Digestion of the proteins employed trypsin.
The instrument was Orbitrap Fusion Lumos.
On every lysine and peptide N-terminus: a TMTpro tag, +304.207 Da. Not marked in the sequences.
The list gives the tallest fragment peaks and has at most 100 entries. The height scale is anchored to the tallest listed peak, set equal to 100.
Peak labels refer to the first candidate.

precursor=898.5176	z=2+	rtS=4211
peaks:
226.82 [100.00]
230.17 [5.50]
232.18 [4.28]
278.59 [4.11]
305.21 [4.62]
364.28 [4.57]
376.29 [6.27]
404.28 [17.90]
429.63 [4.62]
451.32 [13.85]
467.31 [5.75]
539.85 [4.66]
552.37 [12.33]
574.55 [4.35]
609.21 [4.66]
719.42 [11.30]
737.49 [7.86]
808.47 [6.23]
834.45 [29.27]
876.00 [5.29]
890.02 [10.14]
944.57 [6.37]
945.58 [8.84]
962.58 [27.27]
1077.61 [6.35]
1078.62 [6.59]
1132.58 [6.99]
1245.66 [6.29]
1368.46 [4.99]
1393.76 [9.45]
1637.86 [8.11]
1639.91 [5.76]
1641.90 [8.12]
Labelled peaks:
305.21	tag ion
376.29	a1
404.28	b1
451.32	y1
552.37	y2
719.42	b4
834.45	b5
944.57	y6-H2O
962.58	y6
1077.61	y7
1078.62	y7 isotope
Sequence: VSLDDPEALTK (0.99)
Theoretical neutral mass: 1795.0224 Da
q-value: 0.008
Observed mass: 1795.021 Da
Residues whose order the peaks leave open: S2-D4, P6-L9